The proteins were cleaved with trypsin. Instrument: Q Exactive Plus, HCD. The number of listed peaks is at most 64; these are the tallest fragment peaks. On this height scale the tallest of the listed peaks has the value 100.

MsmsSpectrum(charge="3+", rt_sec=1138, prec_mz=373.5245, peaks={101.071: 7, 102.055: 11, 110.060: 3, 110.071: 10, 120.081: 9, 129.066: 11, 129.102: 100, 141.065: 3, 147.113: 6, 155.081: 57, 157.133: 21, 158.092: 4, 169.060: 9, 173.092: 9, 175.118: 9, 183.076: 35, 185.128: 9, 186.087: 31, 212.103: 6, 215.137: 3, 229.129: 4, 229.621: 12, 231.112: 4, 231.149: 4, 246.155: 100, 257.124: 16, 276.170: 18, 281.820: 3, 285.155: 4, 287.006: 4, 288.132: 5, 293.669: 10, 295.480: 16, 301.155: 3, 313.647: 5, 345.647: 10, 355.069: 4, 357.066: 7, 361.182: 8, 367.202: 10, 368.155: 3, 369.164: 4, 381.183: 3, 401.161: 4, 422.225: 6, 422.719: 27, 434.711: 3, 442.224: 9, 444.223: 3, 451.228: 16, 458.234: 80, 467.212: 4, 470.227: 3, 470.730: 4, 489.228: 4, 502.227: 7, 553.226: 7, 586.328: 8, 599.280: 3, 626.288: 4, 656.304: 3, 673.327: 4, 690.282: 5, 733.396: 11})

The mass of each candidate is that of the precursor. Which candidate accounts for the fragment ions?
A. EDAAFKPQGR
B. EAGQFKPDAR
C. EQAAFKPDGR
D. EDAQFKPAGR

B
Count of matched b and y ions: 3 for A, 9 for B, 2 for C and 2 for D.

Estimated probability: 99%
Peaks accounted for:
246.155	y2
458.234	y4
183.076	b2-H2O
186.087	int(GQ)
422.719	y7-NH3(2+)
276.170	int(FK)
451.228	y8-NH3(2+)
257.124	int(AGQ)
229.621	y4(2+)
129.066	int(AG)
102.055	a1
733.396	y6
293.669	y5(2+)
367.202	y6(2+)
173.092	a2
175.118	y1
120.081	immonium F
586.328	y5
361.182	y3
101.071	immonium Q
422.225	y7-H2O(2+)
285.155	y5-NH3(2+)
229.129	y2-NH3
158.092	y1-NH3
368.155	b4-H2O